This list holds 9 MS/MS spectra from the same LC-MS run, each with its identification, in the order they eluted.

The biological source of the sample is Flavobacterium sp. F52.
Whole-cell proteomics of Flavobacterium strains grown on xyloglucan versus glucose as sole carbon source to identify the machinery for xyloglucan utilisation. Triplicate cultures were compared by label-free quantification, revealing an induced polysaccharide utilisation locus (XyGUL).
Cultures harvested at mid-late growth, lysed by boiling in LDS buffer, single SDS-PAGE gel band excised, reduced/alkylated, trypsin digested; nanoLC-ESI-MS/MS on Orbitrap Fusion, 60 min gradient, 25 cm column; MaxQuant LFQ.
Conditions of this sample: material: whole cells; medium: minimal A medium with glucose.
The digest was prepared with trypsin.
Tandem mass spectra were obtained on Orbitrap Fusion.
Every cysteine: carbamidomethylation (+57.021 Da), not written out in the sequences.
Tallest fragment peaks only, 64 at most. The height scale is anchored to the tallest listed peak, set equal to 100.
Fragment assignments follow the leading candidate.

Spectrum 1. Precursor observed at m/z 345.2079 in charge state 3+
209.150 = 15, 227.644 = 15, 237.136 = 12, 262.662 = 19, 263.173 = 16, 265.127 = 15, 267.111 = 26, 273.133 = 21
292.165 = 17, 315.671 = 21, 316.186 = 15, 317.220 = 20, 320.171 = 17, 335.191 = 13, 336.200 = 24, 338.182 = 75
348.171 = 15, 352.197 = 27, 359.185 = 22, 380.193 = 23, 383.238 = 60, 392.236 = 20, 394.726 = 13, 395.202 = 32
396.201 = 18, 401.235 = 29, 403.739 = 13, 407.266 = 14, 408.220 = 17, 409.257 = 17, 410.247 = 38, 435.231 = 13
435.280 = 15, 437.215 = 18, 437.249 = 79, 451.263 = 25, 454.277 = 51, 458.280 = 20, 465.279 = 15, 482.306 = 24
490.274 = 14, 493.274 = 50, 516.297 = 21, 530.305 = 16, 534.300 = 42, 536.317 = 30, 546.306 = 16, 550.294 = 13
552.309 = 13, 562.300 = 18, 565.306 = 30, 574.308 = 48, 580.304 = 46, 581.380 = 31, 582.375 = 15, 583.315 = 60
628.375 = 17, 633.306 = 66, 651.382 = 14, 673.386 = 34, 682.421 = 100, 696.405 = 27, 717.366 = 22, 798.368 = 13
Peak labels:
383.238,y3 +HVK
482.306,y4 +V
581.380,y5 +V
682.421,y6 +T
410.247,y7^2 +H
352.197,b3 +TIH
552.309,b5 +TV
651.382,b6 +V
394.726,b7^2 +H
465.279,y4-NH3
401.235,y7-H2O^2
458.280,y8-NH3^2
435.231,b4-H2O
534.300,b5-H2O
320.171,int HTV-H2O
336.200,int VVH
338.182,int HTV
437.249,int HTVV
451.263,int IHTV
Proposed peptides:
1. TIHTVVHVK (very high)
Modifications: none | Chemical formula: C47H80N14O12

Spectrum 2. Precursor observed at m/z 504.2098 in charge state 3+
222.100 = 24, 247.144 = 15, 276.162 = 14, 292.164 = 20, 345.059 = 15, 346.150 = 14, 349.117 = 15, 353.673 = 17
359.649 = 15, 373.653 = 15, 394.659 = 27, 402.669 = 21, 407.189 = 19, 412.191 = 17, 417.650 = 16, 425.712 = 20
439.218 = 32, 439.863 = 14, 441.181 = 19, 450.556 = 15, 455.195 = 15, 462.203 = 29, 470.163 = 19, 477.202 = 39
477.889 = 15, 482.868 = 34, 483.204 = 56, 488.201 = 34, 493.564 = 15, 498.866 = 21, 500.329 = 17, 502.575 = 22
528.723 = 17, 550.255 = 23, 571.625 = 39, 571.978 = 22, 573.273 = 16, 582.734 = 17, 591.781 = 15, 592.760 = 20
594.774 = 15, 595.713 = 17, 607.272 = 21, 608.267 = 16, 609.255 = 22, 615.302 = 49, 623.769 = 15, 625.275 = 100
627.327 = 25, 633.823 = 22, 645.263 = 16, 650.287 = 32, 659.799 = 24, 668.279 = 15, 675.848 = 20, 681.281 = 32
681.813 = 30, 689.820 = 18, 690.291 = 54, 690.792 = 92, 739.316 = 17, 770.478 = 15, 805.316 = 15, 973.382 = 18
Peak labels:
439.218,y3 +YKE
973.382,y8
690.291,y11^2 +DKY
625.275,b5
739.316,b6 +N
550.255,y4-H2O
607.272,y5-H2O
608.267,y5-NH3
623.769,y10-H2O^2
681.281,y11-H2O^2
349.117,int SNM(ox)
Proposed peptides:
1. MDKYSNM(ox)GEYKE (high)
Modifications: oxidation on M7 | Chemical formula: C63H95N15O24S2

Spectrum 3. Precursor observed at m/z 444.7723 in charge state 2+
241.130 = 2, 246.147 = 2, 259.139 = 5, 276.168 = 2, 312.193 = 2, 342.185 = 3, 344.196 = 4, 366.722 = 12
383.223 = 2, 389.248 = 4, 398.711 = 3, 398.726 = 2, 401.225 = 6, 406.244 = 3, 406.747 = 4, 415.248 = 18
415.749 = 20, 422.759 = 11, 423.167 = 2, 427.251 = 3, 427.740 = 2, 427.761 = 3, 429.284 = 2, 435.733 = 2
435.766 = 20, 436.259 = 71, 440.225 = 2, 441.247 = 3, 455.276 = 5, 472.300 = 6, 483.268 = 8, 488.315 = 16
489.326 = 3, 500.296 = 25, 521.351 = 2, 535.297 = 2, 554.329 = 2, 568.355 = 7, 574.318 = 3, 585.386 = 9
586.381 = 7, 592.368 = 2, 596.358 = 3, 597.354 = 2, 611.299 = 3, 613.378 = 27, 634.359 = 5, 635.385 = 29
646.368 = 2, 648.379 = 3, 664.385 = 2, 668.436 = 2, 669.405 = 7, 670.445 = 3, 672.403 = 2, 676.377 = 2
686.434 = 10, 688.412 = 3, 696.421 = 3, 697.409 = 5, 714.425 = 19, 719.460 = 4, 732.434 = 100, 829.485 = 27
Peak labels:
276.168,y2 +TR
389.248,y3 +I
488.315,y4 +V
635.385,y5 +F
732.434,y6 +P
366.722,y6^2
401.225,b3 +RPF
500.296,b4 +V
613.378,b5 +I
714.425,b6 +T
259.139,y2-NH3
483.268,b4-NH3
596.358,b5-NH3
696.421,b6-H2O
472.300,a4
585.386,a5
686.434,a6
435.766,parent-H2O^2
436.259,parent-NH3^2
344.196,int PFV
Proposed peptides:
1. RPFVITR (very high)
Modifications: none | Chemical formula: C41H69N13O9

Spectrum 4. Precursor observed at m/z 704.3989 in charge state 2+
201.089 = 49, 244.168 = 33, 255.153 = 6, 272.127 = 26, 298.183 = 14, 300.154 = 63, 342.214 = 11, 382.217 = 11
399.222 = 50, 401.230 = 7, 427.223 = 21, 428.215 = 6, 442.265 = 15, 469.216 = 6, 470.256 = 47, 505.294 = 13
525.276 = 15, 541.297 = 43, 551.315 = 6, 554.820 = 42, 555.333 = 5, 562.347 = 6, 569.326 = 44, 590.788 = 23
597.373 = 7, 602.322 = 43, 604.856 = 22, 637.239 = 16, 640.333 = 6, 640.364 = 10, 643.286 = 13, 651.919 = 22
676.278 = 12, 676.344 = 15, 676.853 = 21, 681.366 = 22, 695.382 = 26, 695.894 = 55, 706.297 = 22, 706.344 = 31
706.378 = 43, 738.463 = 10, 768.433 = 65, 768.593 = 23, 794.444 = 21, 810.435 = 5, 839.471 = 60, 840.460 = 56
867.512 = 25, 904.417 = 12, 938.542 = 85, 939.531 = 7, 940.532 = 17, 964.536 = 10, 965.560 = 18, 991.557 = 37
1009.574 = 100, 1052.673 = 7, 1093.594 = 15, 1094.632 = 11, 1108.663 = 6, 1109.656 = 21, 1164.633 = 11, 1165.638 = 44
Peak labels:
640.333,y6
1009.574,y9 +LKQ
505.294,y9^2
1108.663,y10 +V
554.820,y10^2
300.154,b3 +GEL
399.222,b4 +V
1093.594,b10
695.382,parent-H2O^2
695.894,parent-NH3^2
Proposed peptides:
1. GELVLKQNNPPAK (high)
Modifications: none | Chemical formula: C62H106N18O19

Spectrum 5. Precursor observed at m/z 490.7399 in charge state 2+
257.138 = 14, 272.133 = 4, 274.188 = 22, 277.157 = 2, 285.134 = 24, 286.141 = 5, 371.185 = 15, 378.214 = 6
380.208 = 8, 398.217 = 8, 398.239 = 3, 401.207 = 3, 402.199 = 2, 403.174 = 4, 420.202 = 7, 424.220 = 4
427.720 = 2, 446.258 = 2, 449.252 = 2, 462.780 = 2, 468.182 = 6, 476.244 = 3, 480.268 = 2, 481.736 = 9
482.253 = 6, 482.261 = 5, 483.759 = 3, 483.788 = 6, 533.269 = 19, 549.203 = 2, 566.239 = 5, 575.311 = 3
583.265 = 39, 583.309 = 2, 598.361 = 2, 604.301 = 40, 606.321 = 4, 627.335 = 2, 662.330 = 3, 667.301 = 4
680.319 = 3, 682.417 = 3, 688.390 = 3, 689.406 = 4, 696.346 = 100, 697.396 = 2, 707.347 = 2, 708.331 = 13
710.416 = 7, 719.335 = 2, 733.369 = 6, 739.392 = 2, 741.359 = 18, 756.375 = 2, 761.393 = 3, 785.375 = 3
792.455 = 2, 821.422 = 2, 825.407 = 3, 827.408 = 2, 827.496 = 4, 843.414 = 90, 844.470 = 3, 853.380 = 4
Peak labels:
420.202,y3 +MNR
583.265,y4 +Y
696.346,y5 +I
843.414,y6 +F
285.134,b2 +HF
398.217,b3 +I
272.133,y2-NH3
403.174,y3-NH3
566.239,y4-NH3
380.208,b3-H2O
257.138,a2
481.736,parent-H2O^2
424.220,int FIY
Proposed peptides:
1. HFIYMNR (very high)
Modifications: none | Chemical formula: C45H65N13O10S

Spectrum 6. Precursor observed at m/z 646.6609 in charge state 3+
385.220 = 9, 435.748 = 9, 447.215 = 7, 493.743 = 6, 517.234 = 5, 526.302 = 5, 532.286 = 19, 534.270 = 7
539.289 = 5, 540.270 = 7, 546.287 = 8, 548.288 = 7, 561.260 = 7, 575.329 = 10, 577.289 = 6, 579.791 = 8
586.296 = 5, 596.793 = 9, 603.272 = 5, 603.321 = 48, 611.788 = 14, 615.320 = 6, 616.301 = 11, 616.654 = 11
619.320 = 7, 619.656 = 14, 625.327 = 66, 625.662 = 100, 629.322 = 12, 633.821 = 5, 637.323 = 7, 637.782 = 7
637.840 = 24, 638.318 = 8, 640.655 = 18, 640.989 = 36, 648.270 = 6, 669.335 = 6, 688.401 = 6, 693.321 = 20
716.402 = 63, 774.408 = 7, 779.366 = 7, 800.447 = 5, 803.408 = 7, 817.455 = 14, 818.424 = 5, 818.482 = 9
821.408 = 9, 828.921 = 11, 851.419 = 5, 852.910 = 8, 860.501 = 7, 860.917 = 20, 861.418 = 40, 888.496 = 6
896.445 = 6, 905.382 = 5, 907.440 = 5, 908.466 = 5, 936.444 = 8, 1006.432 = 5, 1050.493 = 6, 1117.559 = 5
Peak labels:
447.215,y4
546.287,y5 +V
693.321,y6 +M(ox)
821.408,y7 +K
936.444,y8 +D
1050.493,y9 +N
561.260,y10^2 +A
611.788,y11^2 +T
385.220,b3 +RVE
532.286,b4 +F
603.321,b5 +A
716.402,b6 +I
817.455,b7 +T
888.496,b8 +A
1117.559,b10 +ND
803.408,b14^2
860.917,b15^2 +D
896.445,b16^2 +A
629.322,y6-CH4SO
517.234,y9-NH3^2
579.791,y11-CH4SO^2
603.272,y11-NH3^2
586.296,b5-NH3
435.748,b8-H2O^2
575.329,a5
860.501,a8
625.327,parent-CH4SO^3
640.655,parent-H2O^3
640.989,parent-NH3^3
625.662,parent-CH4SO^3 iso1
861.418,b15^2 iso1
Proposed peptides:
1. RVEFAITANDKM(ox)VNDAK (very high)
Modifications: oxidation on M12 | Chemical formula: C82H136N24O28S

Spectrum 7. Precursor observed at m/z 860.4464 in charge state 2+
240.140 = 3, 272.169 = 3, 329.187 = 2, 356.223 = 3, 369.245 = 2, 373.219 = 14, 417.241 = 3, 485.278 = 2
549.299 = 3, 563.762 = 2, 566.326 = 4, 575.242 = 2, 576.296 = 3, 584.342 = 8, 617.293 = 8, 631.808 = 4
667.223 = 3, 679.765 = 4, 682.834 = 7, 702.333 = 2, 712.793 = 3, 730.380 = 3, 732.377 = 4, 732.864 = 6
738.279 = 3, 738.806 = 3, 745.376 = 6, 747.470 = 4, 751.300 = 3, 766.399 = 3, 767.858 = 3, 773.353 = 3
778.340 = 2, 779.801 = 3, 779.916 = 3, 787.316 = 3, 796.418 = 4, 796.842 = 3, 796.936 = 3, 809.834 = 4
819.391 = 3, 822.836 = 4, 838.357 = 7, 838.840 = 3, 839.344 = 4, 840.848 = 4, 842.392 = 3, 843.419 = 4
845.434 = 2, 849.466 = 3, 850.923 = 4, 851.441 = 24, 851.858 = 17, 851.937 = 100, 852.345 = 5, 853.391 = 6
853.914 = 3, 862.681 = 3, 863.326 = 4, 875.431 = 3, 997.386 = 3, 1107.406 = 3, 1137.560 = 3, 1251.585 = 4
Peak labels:
272.169,y2 +PR
1251.585,y10
682.834,y11^2 +L
732.377,y12^2 +V
796.418,y13^2 +K
356.223,b3 +QKV
584.342,b5 +LD
842.392,y7-H2O
617.293,y10-H2O^2
566.326,b5-H2O
730.380,b6-NH3
851.441,parent-H2O^2
851.937,parent-NH3^2
Proposed peptides:
1. QKVLDYIEKEDSPR (high)
Modifications: none | Chemical formula: C75H122N20O26

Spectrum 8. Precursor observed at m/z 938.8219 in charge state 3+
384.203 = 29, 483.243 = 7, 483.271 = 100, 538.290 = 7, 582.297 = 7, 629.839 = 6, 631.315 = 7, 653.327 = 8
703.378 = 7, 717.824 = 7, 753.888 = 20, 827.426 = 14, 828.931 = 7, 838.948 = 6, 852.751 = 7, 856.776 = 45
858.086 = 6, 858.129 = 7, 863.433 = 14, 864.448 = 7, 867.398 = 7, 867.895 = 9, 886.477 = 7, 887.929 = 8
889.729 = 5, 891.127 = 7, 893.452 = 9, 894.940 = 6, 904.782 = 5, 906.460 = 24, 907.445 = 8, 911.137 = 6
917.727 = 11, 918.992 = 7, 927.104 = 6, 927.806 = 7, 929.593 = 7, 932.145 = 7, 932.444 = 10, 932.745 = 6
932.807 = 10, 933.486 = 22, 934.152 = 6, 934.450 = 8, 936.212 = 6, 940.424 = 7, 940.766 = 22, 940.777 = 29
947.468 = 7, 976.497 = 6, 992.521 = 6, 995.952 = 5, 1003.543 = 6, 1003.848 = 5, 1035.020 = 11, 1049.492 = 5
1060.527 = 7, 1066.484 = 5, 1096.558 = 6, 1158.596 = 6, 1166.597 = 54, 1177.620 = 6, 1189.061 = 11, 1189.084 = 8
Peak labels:
538.290,y4
1003.543,y9
1166.597,y21^2
856.776,y23^3 +HV
384.203,b3 +FVH
483.271,b4 +V
753.888,b13^2
827.426,b14^2 +F
906.460,b16^2 +AS
Proposed peptides:
1. FVHVPGDLDYILHFASPASPIDYLK (high)
Modifications: none | Chemical formula: C135H196N30O36

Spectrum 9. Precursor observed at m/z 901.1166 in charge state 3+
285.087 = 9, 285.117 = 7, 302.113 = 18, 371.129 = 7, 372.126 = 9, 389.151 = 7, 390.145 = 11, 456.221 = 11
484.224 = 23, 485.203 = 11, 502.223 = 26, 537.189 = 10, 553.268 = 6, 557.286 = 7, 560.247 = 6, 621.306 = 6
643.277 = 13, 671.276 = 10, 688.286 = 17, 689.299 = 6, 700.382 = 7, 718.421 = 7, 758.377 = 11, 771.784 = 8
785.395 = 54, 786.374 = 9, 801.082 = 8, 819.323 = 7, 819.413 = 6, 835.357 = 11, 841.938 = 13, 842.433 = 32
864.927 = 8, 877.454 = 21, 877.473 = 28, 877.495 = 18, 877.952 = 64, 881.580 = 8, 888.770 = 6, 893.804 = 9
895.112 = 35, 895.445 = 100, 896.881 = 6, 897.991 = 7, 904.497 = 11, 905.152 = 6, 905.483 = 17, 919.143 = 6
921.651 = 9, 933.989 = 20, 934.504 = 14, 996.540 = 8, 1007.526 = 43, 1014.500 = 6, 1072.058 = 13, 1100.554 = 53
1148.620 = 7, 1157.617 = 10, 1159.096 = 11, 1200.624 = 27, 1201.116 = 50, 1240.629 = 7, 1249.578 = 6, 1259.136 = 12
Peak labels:
621.306,y11^2
785.395,y15^2
841.938,y16^2 +L
877.454,y17^2 +A
933.989,y18^2 +L
1007.526,y19^2 +F
1072.058,y20^2 +E
1100.554,y21^2 +G
1200.624,y23^2 +SL
302.113,b2 +WD
389.151,b3 +S
502.223,b4 +L
688.286,b6 +GE
835.357,b7 +F
371.129,b3-H2O
484.224,b4-H2O
895.112,parent-H2O^3
895.445,parent-NH3^3
1201.116,y23^2 iso1
Proposed peptides:
1. WDSLGEFLALGASLEHLGQTLDNSK (high)
Modifications: none | Chemical formula: C120H185N31O40